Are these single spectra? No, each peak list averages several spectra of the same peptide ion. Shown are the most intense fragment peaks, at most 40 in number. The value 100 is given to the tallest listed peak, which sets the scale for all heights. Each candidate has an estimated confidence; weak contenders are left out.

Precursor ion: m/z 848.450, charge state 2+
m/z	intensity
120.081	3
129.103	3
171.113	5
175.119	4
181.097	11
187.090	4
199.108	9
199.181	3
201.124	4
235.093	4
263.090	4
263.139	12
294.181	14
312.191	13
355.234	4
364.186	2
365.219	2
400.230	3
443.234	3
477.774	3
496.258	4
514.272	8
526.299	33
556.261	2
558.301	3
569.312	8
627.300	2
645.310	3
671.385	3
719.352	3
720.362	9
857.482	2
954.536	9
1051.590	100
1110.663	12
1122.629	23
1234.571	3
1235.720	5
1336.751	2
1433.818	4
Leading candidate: MMPTLAPPSVLSAPQR, almost certain
PTMs: none | Formula: C74H126N20O21S2 | Monoisotopic mass: 1694.8848 Da | Protein: Stationary phase-inducible protein CsiE (csiE, P54901)
Peak assignments: 175.119 is y1 +R, 400.230 is y3 +PQ, 558.301 is y5 +SA, 671.385 is y6 +L, 857.482 is y8 +SV, 954.536 is y9 +P, 477.774 is y9++, 1051.590 is y10 +P, 526.299 is y10++, 1122.629 is y11 +A, 1235.720 is y12 +L, 1336.751 is y13 +T, 1433.818 is y14 +P, 263.090 is b2 +MM, 645.310 is b6, 556.261 is b5-H2O, 627.300 is b6-H2O, 235.093 is a2, 171.113 is PT-CO internal, 181.097 is PT-H2O internal, 199.108 is PT internal, 201.124 is LS internal, 294.181 is PTL-H2O internal, 312.191 is PTL internal, 443.234 is MPTL internal

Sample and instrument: The sample material stems from Escherichia coli. Fragmentation was carried out by HCD.